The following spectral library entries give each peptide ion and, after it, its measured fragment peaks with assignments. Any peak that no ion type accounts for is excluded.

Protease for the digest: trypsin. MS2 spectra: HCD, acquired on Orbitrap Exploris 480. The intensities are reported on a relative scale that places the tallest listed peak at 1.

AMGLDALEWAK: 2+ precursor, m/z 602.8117
102.06 = 0.045 imm E
104.05 = 0.129 imm M
129.10 = 0.086 y1-H2O
130.09 = 0.041 y1-NH3
143.12 = 0.190 internal GL-CO
147.11 = 0.118 y1
171.11 = 0.075 internal GL
175.09 = 0.897 a2
203.09 = 0.328 b2
218.15 = 0.082 y2
260.11 = 0.421 b3
357.18 = 0.092 internal GLDA
404.23 = 0.266 y3
429.20 = 0.052 internal DALE
500.25 = 0.046 internal ALEW
533.28 = 0.186 y4
646.36 = 0.148 y5
717.40 = 0.291 y6
832.42 = 0.651 y7
945.51 = 0.122 y8
1002.53 = 1.000 y9
Certainty: very high, 99%

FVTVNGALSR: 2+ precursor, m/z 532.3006
120.08 = 0.487 imm F
173.13 = 0.129 internal VT-CO
175.12 = 0.072 y1
183.11 = 0.024 internal VT-H2O
201.12 = 0.103 internal VT
219.15 = 0.594 a2
247.14 = 0.204 b2
262.15 = 0.025 y2
330.18 = 0.105 b3-H2O
348.19 = 0.077 b3
375.24 = 0.033 y3
429.25 = 0.040 b4-H2O
446.28 = 0.033 y4
449.76 = 0.025 y9-H2O++
503.29 = 0.143 y5
523.29 = 0.051 parent-H2O++
600.31 = 0.044 b6-H2O
617.34 = 0.553 y6
689.37 = 0.051 b7
699.38 = 0.028 y7-NH3
716.41 = 0.247 y7
799.44 = 0.031 y8-H2O
800.43 = 0.061 y8-NH3
817.46 = 1.000 y8
916.52 = 0.051 y9
Certainty: very high, 99%

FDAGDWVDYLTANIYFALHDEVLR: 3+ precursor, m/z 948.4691
110.07 = 0.101 imm H
120.08 = 0.456 imm F
136.08 = 0.152 imm Y
159.09 = 0.280 imm W
175.12 = 0.136 y1
235.11 = 0.302 a2
244.09 = 0.138 internal DAG
251.11 = 0.092 internal DY-CO
263.10 = 0.605 b2
279.10 = 0.120 internal DY
287.14 = 0.105 internal TAN
302.12 = 0.100 internal DW
334.14 = 0.139 b3
378.17 = 0.102 internal VDY
392.18 = 0.091 internal DYL
401.19 = 0.098 internal DWV
430.17 = 0.110 internal AGDW
488.18 = 0.174 b5-H2O
506.19 = 0.402 b5
516.32 = 0.097 y4
631.34 = 0.193 y5
664.27 = 0.094 a6
692.27 = 0.216 b6
745.40 = 0.165 y12++
768.41 = 0.490 y6
780.92 = 0.148 y13++
781.41 = 0.235 y13++ isotope
831.45 = 0.358 y14++
881.49 = 0.380 y7
887.97 = 0.328 y15++
952.53 = 0.457 y8
969.51 = 0.198 y16++
1018.51 = 0.074 y17-NH3++
1019.01 = 0.151 y17-NH3++ isotope
1027.04 = 0.375 y17++
1027.54 = 0.589 y17++ isotope
1076.57 = 0.432 y18++
1099.59 = 0.528 y9
1169.60 = 0.139 y19++
1262.67 = 1.000 y10
1375.74 = 0.226 y11
1489.77 = 0.315 y12
1560.84 = 0.184 y13
1661.87 = 0.242 y14
Certainty: very high, 99%

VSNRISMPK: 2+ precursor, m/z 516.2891
101.11 = 0.046 imm K
104.05 = 0.095 imm M
129.10 = 0.655 y1-H2O
129.11 = 0.045 imm R
130.09 = 0.083 y1-NH3
147.11 = 0.212 y1
159.11 = 0.040 a2
173.13 = 0.120 internal IS-CO
201.12 = 0.051 internal IS
226.16 = 0.195 y2-H2O
244.17 = 0.775 y2
283.14 = 0.038 b3-H2O
375.21 = 0.050 y3
457.25 = 0.090 b4
466.76 = 0.117 y8++
507.29 = 0.118 parent-H2O++
657.37 = 0.213 b6
760.42 = 0.514 a7
770.41 = 0.106 b7-H2O
788.41 = 1.000 b7
845.48 = 0.050 y7
915.48 = 0.039 y8-NH3
932.50 = 0.108 y8
Certainty: very high, 99%